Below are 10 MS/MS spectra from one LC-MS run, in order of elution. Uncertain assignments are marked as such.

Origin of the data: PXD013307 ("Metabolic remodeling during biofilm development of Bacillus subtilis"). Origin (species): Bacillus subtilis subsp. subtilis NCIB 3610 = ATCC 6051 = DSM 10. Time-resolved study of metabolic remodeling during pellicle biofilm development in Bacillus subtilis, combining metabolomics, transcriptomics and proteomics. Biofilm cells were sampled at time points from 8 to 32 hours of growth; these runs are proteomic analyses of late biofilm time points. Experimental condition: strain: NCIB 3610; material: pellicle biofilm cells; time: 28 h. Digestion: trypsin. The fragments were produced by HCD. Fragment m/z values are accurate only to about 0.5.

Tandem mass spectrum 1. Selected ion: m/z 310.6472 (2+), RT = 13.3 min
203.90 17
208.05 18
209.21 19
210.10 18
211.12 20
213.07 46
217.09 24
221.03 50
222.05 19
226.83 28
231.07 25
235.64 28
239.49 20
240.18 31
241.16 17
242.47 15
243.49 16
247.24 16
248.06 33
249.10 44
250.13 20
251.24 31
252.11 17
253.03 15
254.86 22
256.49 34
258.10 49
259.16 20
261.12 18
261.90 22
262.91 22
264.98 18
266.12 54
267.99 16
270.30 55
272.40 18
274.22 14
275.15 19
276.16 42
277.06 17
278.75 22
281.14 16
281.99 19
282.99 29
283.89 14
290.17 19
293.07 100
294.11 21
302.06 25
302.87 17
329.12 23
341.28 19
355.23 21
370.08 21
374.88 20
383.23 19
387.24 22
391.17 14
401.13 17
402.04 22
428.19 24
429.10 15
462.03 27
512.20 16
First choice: unidentified

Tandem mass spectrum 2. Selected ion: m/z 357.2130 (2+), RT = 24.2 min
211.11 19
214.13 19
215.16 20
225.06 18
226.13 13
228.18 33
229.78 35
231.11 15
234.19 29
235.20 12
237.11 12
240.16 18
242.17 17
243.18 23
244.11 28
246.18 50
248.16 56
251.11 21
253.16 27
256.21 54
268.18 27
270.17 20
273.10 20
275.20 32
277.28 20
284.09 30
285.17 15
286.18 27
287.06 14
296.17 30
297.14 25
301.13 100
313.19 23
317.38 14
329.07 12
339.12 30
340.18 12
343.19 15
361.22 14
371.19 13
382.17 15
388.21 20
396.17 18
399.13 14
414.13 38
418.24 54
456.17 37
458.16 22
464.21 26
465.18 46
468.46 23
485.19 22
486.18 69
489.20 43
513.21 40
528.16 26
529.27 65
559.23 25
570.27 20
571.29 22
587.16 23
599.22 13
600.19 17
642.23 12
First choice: none found

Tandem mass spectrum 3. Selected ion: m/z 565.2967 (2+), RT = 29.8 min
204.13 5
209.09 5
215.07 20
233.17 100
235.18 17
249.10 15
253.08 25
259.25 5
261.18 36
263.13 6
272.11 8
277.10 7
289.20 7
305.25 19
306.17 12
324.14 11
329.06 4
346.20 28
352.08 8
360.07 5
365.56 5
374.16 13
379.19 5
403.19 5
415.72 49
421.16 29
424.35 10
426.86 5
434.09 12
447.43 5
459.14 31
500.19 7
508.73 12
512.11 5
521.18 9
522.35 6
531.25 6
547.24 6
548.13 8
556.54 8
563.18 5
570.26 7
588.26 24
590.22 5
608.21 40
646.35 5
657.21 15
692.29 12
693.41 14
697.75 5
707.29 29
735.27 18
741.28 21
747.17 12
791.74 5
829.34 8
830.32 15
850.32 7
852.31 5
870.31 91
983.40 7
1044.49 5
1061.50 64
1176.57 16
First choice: none found

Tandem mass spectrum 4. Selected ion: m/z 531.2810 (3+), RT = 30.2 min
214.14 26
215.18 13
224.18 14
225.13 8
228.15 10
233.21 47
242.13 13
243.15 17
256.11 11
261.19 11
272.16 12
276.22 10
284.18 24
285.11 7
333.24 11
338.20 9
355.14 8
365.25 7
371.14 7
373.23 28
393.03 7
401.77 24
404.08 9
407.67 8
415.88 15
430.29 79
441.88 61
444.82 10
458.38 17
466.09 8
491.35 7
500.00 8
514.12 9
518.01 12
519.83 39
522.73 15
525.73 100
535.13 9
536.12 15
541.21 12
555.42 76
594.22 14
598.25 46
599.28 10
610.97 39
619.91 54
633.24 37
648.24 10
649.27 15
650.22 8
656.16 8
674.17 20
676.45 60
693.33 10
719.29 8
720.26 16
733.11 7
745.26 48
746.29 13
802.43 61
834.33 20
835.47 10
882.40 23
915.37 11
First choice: no reliable match

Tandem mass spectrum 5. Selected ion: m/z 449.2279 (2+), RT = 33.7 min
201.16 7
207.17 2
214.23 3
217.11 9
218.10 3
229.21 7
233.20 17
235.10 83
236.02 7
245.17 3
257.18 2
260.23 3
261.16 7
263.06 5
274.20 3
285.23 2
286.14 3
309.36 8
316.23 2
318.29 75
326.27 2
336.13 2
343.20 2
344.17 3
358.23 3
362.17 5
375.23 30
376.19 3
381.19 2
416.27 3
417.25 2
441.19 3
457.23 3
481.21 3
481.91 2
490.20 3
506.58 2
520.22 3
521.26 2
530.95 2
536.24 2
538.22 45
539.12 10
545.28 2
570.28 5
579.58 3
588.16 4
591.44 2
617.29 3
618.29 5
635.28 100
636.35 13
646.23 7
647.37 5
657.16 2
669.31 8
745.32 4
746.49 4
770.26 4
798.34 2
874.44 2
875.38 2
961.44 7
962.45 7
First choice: DFPYTVR, probability 0.75; else something unlisted, probability 0.25
What each peak is:
y5	635.28
a2	235.10
y5²⁺	318.29
y4	538.22
y3	375.23
y5 iso1	636.35
y4 iso1	539.12
y5-H2O²⁺	309.36
b2	263.06
y5-NH3	618.29
y2	274.20
y3 iso1	376.19
y4-H2O	520.22
b2-H2O	245.17
y5-H2O	617.29
y3-NH3	358.23

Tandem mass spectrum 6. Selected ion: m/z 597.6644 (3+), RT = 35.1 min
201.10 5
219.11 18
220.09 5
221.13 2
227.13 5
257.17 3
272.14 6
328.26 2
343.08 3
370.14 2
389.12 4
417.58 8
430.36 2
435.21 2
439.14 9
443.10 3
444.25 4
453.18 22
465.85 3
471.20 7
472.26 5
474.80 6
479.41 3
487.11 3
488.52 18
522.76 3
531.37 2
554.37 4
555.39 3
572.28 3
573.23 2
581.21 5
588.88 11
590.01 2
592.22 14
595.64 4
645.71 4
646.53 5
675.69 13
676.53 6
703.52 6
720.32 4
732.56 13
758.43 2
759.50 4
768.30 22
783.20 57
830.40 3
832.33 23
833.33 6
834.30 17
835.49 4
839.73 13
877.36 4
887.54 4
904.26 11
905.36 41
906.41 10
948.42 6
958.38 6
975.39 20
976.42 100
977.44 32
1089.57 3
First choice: unassigned

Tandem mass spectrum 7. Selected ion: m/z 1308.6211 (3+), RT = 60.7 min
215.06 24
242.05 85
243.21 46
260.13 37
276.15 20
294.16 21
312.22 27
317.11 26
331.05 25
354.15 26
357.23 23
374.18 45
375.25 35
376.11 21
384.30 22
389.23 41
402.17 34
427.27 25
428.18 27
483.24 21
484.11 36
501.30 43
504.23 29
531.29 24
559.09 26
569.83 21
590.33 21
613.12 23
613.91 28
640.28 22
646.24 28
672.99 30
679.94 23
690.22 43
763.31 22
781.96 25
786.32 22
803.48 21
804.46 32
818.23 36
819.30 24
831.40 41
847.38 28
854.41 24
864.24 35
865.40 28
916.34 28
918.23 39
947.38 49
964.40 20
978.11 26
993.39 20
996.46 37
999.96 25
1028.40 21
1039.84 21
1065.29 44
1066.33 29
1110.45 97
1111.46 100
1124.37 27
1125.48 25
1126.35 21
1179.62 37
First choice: unidentified

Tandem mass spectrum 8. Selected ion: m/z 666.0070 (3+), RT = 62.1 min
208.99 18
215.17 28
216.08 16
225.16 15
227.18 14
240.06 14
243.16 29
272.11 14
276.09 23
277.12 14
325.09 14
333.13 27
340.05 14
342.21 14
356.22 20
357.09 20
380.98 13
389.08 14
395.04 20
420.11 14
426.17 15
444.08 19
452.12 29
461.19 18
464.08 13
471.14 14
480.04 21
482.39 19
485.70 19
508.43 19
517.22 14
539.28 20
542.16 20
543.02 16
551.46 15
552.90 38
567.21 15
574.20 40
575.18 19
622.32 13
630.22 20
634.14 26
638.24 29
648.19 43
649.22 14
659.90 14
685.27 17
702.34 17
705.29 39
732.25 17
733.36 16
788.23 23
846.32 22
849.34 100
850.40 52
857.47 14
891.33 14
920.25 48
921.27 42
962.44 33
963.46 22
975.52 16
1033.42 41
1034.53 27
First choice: AHFDAYTNLIFQIQGEK selected as M+1, probability 0.90
PTMs: none
What each peak is:
y7	849.34
y7 iso1	850.40
b8	920.25
b9	1033.42
y5	574.20
b6	705.29
y8 or y16²⁺	962.44
b9 iso1	1034.53
y3	333.13
y2	276.09
b7-H2O	788.23
b5	542.16
y5 iso1	575.18
b2	208.99
y4	461.19
y6	702.34
y6-NH3	685.27
b9²⁺	517.22
precursor-H2O³⁺	659.90
b4	471.14

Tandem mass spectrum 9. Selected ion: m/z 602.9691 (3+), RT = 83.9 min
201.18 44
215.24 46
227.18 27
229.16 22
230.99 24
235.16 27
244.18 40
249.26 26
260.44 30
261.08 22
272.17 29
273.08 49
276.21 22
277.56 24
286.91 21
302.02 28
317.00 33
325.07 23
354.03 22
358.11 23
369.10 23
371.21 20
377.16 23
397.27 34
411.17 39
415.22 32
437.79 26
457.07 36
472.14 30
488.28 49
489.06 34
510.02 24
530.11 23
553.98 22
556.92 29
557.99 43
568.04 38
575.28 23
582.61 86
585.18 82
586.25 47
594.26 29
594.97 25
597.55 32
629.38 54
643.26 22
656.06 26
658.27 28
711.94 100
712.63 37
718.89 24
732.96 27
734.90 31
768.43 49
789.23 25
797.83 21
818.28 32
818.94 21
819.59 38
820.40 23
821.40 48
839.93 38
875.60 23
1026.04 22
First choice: unknown

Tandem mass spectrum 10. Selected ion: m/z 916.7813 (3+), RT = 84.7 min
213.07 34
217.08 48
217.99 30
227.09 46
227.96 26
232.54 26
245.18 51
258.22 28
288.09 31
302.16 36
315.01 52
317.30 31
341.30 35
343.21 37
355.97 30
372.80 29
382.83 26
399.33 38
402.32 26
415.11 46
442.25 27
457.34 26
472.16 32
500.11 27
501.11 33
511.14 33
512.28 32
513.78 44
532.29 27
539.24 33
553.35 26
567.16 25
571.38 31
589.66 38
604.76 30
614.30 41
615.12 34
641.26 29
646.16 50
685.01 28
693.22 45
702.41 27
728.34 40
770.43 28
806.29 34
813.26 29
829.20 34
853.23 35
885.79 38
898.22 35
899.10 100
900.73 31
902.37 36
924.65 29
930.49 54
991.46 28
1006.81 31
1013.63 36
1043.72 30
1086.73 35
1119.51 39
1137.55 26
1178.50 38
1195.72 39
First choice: unassigned